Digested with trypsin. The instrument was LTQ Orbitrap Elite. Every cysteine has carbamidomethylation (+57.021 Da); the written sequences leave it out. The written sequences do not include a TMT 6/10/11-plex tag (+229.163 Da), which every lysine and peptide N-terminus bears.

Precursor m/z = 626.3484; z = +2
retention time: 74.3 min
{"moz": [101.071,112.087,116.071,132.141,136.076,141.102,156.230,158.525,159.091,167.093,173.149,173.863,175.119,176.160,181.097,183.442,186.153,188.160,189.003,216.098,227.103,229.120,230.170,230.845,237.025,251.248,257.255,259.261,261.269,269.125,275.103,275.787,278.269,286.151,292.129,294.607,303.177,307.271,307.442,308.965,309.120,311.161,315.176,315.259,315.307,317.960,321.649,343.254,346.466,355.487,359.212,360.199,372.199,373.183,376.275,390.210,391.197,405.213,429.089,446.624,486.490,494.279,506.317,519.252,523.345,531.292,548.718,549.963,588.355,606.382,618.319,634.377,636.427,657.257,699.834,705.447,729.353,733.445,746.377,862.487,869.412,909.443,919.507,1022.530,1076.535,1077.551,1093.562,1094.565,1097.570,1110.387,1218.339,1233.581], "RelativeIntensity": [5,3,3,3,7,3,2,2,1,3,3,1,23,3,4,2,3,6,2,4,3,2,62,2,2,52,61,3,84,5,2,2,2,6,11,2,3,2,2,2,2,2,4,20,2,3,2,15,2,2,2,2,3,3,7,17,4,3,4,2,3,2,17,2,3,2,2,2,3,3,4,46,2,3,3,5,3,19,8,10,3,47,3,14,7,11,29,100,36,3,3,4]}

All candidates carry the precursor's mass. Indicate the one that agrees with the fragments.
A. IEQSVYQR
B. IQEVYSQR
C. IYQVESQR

Option C, IYQVESQR. Counting the matched b and y ions gives 4 for A, 7 for B and 12 for C.

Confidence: 0.99
Peak identities:
y(1) 175.119
y(2) 303.177
y(3) 390.210
y(4) 519.252
y(5) 618.319
y(6) 746.377
y(7) 909.443
b(1) 343.254
b(2) 506.317
b(3) 634.377
b(4) 733.445
b(5) 862.487
y(2)-NH3 286.151
y(3)-H2O 372.199
y(3)-NH3 373.183
y(6)-NH3 729.353
a(1) 315.259
a(3) 606.382
a(4) 705.447
internal YQV 391.197
immonium Q 101.071
immonium R-NH3 112.087
immonium Y 136.076
tag ion 230.170